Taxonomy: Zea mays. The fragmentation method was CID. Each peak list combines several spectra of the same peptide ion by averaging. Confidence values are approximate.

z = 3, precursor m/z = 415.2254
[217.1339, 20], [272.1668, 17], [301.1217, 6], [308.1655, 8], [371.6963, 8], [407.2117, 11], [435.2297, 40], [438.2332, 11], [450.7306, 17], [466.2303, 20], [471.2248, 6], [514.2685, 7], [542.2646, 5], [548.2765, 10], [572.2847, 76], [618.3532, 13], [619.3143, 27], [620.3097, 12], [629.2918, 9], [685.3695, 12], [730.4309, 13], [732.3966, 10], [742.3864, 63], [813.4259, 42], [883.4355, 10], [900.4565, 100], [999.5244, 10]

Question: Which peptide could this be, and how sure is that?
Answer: MLVSAGLHYPR, probability 99%

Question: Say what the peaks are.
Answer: 217.1339 is a2; 272.1668 is y2; 301.1217 is int HY; 308.1655 is int GLH; 371.6963 is y6²⁺; 407.2117 is y7²⁺; 435.2297 is y3; 450.7306 is y8²⁺; 471.2248 is int GLHY; 572.2847 is y4; 685.3695 is y5; 742.3864 is y6; 813.4259 is y7; 883.4355 is y8-NH3; 900.4565 is y8; 999.5244 is y9